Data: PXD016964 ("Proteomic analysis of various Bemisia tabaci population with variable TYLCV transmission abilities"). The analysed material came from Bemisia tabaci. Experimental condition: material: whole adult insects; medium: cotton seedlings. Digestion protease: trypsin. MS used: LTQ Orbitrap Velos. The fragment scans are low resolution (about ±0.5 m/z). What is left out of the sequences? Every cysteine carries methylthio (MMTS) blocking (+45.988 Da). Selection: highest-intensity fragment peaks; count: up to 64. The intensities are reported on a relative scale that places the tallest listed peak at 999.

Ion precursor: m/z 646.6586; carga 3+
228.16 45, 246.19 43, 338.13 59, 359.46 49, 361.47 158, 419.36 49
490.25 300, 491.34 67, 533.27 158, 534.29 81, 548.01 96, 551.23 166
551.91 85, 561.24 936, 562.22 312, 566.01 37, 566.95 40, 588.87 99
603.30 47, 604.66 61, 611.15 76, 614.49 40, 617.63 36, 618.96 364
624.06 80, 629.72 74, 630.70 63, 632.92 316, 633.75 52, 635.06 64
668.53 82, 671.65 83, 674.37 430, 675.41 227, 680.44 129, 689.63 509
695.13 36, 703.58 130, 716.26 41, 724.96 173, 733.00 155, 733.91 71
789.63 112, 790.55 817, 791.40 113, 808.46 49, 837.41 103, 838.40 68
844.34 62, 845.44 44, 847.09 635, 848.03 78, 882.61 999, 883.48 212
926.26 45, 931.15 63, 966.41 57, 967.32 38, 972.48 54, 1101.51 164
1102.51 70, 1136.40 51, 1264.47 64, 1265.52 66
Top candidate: SSALDEQLKEYIAEWR
Match probability: 99%
Next best: -
Modifications: none; Elemental formula: C86H132N22O29; Bond coverage: 13 of 15; Protein match: Troponin T (BEMITA_LOCUS5812, A0A9P0C9B1); Protein positions: 25-40; Organism: Bemisia tabaci; Order not shown by the fragments: Q7-L8, W15-R16
Annotated peaks:
228.16 45 [b3-H2O], 246.19 43 [b3], 338.13 59 [unknown], 359.46 49 [unknown], 361.47 158 [unknown], 419.36 49 [y6 2+]
490.25 300 [y3], 491.34 67 [y3 isotope], 533.27 158 [unknown], 534.29 81 [unknown], 548.01 96 [y8 2+], 551.23 166 [b10 2+]
551.91 85 [unknown], 561.24 936 [y4], 562.22 312 [y4 isotope], 566.01 37 [unknown], 566.95 40 [unknown], 588.87 99 [y14 3+]
603.30 47 [b6], 604.66 61 [unknown], 611.15 76 [unknown], 614.49 40 [unknown], 617.63 36 [unknown], 618.96 364 [unknown]
624.06 80 [b11-H2O 2+], 629.72 74 [unknown], 630.70 63 [unknown], 632.92 316 [b11 2+], 633.75 52 [unknown], 635.06 64 [unknown]
668.53 82 [y10 2+], 671.65 83 [unknown], 674.37 430 [y5], 675.41 227 [y5 isotope], 680.44 129 [b12-H2O 2+], 689.63 509 [b12 2+]
695.13 36 [unknown], 703.58 130 [unknown], 716.26 41 [unknown], 724.96 173 [b13 2+], 733.00 155 [y11 2+], 733.91 71 [unknown]
789.63 112 [b14 2+], 790.55 817 [y12 2+], 791.40 113 [unknown], 808.46 49 [unknown], 837.41 103 [y6], 838.40 68 [y6 isotope]
844.34 62 [b8], 845.44 44 [unknown], 847.09 635 [y13 2+], 848.03 78 [unknown], 882.61 999 [y14 2+ or b15 2+], 883.48 212 [unknown]
926.26 45 [y15 2+], 931.15 63 [unknown], 966.41 57 [y7], 967.32 38 [y7 isotope], 972.48 54 [b9], 1101.51 164 [b10]
1102.51 70 [b10 isotope], 1136.40 51 [unknown], 1264.47 64 [b11], 1265.52 66 [unknown]